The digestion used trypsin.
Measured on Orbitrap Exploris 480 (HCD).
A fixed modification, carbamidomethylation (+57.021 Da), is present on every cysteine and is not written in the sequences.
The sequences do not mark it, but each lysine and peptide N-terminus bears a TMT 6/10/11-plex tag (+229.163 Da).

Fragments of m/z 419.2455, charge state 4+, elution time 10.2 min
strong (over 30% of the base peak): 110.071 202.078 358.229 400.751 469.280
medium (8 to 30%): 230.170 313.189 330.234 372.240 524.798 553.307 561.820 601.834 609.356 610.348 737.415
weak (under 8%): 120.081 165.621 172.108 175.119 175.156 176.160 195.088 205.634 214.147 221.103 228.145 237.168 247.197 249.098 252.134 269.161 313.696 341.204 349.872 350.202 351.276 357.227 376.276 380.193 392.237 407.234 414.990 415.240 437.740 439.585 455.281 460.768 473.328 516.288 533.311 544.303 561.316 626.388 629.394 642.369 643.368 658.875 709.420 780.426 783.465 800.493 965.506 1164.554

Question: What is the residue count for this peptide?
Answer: 11 amino acid residues.

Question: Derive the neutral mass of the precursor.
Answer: 1672.953 Da = 4 × (m/z − 1.00728).

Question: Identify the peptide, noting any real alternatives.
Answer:
1) QPPGQHGPNKR (0.99)

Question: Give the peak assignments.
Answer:
| m/z | ion |
|---|---|
| 110.071 | imm H |
| 175.119 | y1 |
| 195.088 | int(HG) |
| 230.170 | whole tag |
| 252.134 | int(PPG) |
| 313.189 | y6+++ |
| 330.234 | a1 |
| 358.229 | b1 |
| 372.240 | y4++ |
| 380.193 | int(PPGQ) |
| 392.237 | y5-NH3++ |
| 400.751 | y5++ |
| 407.234 | y9+++ |
| 414.990 | p-NH3++++ |
| 437.740 | b6++ |
| 439.585 | y10+++ |
| 455.281 | b2 |
| 460.768 | y6-NH3++ |
| 469.280 | y6++ |
| 524.798 | y7-NH3++ |
| 533.311 | y7++ |
| 553.307 | y8-NH3++ |
| 561.820 | y8++ |
| 601.834 | y9-NH3++ |
| 609.356 | b4 |
| 610.348 | y9++ |
| 629.394 | y3-NH3 |
| 658.875 | y10++ |
| 709.420 | a5 |
| 737.415 | b5 |
| 783.465 | y5-NH3 |
| 800.493 | y5 |

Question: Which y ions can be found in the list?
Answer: y1, y4, y5, y6, y7, y8, y9 and y10.